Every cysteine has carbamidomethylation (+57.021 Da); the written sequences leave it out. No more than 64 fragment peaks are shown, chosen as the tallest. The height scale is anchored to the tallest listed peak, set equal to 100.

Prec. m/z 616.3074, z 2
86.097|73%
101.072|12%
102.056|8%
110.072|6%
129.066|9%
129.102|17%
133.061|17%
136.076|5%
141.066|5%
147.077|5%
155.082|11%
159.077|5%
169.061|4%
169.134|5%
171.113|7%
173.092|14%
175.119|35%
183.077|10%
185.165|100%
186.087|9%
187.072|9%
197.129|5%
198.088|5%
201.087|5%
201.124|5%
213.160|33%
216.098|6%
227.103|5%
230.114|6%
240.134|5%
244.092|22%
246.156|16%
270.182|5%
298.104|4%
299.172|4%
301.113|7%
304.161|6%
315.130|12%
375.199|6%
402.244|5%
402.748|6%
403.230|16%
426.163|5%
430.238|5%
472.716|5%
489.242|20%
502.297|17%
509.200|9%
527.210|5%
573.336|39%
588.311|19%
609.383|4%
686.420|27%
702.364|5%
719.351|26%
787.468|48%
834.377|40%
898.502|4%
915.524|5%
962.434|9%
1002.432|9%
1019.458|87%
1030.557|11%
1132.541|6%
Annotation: y1 = 175.119, y2 = 246.156, y3 = 375.199, y4 = 489.242, y5 = 588.311, y6 = 719.351, y7 = 834.377, y8 = 962.434, y9 = 1019.458, y10 = 1132.541, b2 = 213.160, b3 = 270.182, y8-H2O++ = 472.716, y9-NH3 = 1002.432, a2 = 185.165, internal-LG = 171.113, internal-EA-CO = 173.092, internal-EA-H2O = 183.077, internal-GQ = 186.087, internal-EA = 201.087, internal-QD-CO = 216.098, internal-QD = 244.092, internal-LGQ = 299.172, internal-GQD = 301.113, internal-NEA = 315.130, imm(L/I) = 86.097, imm(Q) = 101.072, imm(E) = 102.056
Suggested sequence: VLGQDMVNEAR
Match probability: 0.99
Calculated mass: 1230.6027 Da; Bond coverage: 10 of 10; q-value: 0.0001; Protein match: Beta-lactamase (MXAN_6450, Q1CYE9); Location: 408-418; Neutral mass: 1230.600 Da; Residues whose order the peaks leave open: none

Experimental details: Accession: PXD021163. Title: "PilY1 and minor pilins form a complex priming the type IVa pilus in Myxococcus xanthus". In terms of species, the sample is from Myxococcus xanthus DK 1622. Enzyme used for proteolysis: trypsin. Data were collected on Q Exactive.